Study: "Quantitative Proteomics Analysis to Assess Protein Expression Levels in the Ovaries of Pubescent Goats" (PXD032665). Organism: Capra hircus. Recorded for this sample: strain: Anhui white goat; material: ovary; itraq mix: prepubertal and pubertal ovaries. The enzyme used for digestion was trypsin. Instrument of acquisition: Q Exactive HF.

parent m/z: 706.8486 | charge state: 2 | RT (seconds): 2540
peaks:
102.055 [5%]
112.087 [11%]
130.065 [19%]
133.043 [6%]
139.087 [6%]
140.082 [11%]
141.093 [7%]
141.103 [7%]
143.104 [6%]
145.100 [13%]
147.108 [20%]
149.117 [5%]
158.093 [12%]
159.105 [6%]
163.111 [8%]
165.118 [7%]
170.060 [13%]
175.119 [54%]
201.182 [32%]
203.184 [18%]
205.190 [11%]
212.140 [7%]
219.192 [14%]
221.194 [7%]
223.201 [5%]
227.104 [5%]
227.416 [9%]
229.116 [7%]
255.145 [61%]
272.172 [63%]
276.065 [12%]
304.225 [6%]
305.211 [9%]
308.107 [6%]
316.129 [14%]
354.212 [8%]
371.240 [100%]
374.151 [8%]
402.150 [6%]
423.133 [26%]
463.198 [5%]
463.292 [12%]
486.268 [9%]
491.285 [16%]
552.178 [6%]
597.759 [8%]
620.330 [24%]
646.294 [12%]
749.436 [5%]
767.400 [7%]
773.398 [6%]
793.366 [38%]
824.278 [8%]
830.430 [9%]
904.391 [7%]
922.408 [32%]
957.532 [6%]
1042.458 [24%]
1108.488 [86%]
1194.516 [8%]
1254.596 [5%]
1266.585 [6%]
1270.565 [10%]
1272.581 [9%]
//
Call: [+304.2054]-WEFC[+57.0215]DVPR - 0.99
Molecular formula: C57[13C]7H93N16[15N]O17S
Mass error: -2.5 ppm
Share of listed intensity explained: 55%
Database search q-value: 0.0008
Protein match: Plasminogen (PLG, A0A452E7A0)
Residues: 261-268
Species: Capra hircus
Order taken from the database: none
Labelled peaks: 102.055 is E immonium, 112.087 is R-NH3 immonium, 133.043 is C(cam) immonium, 158.093 is y1-NH3, 175.119 is y1, 255.145 is y2-NH3, 272.172 is y2, 276.065 is int. C[+57.0215]D, 305.211 is intact tag, 308.107 is int. FC[+57.0215], 354.212 is y3-NH3, 371.240 is y3, 423.133 is int. FC[+57.0215]D, 463.292 is a1, 486.268 is y4, 491.285 is b1, 552.178 is int. EFC[+57.0215]D, 620.330 is b2, 646.294 is y5, 767.400 is b3, 793.366 is y6, 904.391 is y7-H2O, 922.408 is y7, 1042.458 is b5